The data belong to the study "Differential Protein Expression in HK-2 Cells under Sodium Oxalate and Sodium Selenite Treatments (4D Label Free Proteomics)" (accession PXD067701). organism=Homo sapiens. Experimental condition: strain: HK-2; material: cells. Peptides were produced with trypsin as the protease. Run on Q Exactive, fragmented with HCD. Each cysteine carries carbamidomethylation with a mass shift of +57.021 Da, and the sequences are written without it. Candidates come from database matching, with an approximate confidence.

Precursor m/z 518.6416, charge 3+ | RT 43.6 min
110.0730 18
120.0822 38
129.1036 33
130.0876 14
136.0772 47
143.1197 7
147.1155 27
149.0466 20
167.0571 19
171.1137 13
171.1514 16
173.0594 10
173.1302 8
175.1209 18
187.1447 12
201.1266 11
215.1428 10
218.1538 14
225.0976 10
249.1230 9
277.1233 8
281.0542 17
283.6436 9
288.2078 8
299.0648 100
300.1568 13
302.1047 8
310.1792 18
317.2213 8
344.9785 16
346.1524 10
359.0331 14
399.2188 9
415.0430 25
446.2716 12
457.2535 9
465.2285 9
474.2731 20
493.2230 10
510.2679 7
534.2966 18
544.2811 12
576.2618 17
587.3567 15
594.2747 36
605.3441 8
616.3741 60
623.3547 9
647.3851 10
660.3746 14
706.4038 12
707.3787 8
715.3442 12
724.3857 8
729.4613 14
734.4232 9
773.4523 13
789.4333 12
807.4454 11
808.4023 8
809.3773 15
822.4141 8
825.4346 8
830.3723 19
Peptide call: VVSHSLTTLGLEVAK, probability 99%
Chemical formula: C69H120N18O22; Explained intensity: 29%; Bonds covered: 9 of 14; Peptide ends: one end was not made by the enzyme; Order not shown by the fragments: V1-S5, G10-L11
What each peak is:
* 110.0730 = immonium H
* 129.1036 = y1-H2O
* 130.0876 = y1-NH3
* 147.1155 = y1
* 171.1514 = a2
* 201.1266 = y2-NH3
* 218.1538 = y2
* 300.1568 = int GLE
* 317.2213 = y3
* 446.2716 = y4
* 510.2679 = b5
* 605.3441 = b6-H2O
* 616.3741 = y6
* 623.3547 = b6
* 706.4038 = b7-H2O
* 724.3857 = b7
* 729.4613 = y7
* 807.4454 = b8-H2O
* 825.4346 = b8